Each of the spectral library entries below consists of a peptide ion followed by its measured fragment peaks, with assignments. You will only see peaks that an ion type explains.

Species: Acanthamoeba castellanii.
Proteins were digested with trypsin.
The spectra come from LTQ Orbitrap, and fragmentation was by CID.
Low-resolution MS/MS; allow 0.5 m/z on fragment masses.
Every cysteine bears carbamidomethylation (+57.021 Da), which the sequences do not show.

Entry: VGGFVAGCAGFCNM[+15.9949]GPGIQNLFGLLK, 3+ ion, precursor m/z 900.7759
460.38(24) <b5>
531.31(32) <b6>
600.50(44) <y11 2+>
702.38(27) <y13 2+>
722.89(41) <b14 2+>
759.67(70) <y14 2+>
804.58(23) <y7>
819.51(31) <b9>
839.46(30) <y15 2+>
876.43(39) <b10>
932.64(96) <y8>
933.74(47) <y8 isotope>
941.81(90) <y17 2+>
977.18(100) <y18 2+>
1023.39(34) <b11>
1045.72(27) <y9>
1062.84(58) <b21 2+>
1085.75(75) <y20 2+>
1120.90(42) <y21 2+>
1170.98(37) <y22 2+>
1221.50(99) <b24 2+>
1256.84(59) <y12>
1257.89(31) <y12 isotope>
1277.72(44) <b25 2+>
P(correct): 99%

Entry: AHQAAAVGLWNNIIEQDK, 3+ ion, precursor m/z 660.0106
390.30(14) <y3>
410.59(17) <b9 2+>
501.33(18) <y4-H2O>
503.48(23) <b10 2+>
519.32(43) <y4>
560.43(63) <b11 2+>
580.19(27) <y9 2+>
617.32(58) <b12 2+>
632.52(70) <y5>
674.12(36) <b13 2+>
706.39(18) <b8>
721.47(22) <b14-H2O 2+>
730.61(100) <b14 2+>
786.26(13) <y14 2+ or b15-H2O 2+>
795.26(35) <b15 2+>
819.49(24) <b9>
859.40(93) <y7 or b16 2+>
973.56(41) <y8>
974.67(16) <y8 isotope>
P(correct): 99%